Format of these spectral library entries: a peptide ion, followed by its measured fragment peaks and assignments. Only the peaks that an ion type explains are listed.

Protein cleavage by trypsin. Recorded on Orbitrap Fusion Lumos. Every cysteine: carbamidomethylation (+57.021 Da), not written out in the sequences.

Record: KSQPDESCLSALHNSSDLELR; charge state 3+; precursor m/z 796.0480
110.071	395	Imm-H
175.118	175	y1
199.107	194	b2-NH3
216.133	95	b2
288.202	429	y2
342.129	144	internal PDE
344.193	92	b3
530.329	411	y4
535.763	245	y9 2+
732.381	119	y6
819.415	352	y7
916.444	142	y8-NH3
932.377	76	b8
933.460	999	y8
1053.503	79	y9-NH3
1070.521	918	y9
1077.490	94	y19-NH3 2+
1183.609	184	y10
1203.521	105	b11
1254.627	121	y11
1316.606	181	b12
1341.666	248	y12
2042.934	738	y18
Certainty: near certain, 99%

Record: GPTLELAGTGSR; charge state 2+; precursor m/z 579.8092
127.087	211	a2
155.081	180	b2
171.112	43	internal PT-CO
175.118	103	y1
181.096	40	internal PT-H2O
187.145	33	internal TL-CO
197.128	56	internal TL-H2O
199.107	51	internal PT
215.138	68	internal TL
228.134	34	a3
238.118	244	b3-H2O
242.149	48	internal LAG
243.132	40	internal LE
256.129	343	b3
319.172	67	y3
341.219	89	a4
351.202	97	b4-H2O
369.213	53	b4
420.219	44	y4
452.248	38	y9 2+
477.240	488	y5
480.243	89	b5-H2O
548.278	599	y6
551.296	34	y11 2+
661.360	793	y7
772.397	78	y8-H2O
790.402	999	y8
903.484	322	y9
1004.538	338	y10
Certainty: near certain, 99%

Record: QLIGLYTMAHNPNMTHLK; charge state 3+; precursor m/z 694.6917
104.053	91	Imm-M
110.071	582	Imm-H
129.102	162	y1-H2O
136.076	161	Imm-Y
147.112	78	y1
214.155	600	a2
224.139	243	b2-H2O
242.150	248	b2
251.151	92	internal HL
252.109	118	internal HN
260.197	123	y2
338.207	273	b3-NH3
355.232	109	b3
395.226	380	b4-NH3
397.257	158	y3
498.301	130	y4
581.247	82	internal PNMTH
581.792	90	y10 2+
670.391	88	b6-H2O
840.438	999	y7
902.473	96	b8-H2O
920.966	142	y16 2+
954.480	435	y8
973.521	236	b9-H2O
1091.535	618	y9
1110.577	92	b10-H2O
1162.584	146	y10
1224.616	154	b11-H2O
1293.623	97	y11
1394.658	369	y12
1539.723	133	y13-H2O
1557.728	517	y13
1710.819	102	y15-NH3
1727.832	746	y15
Certainty: near certain, 99%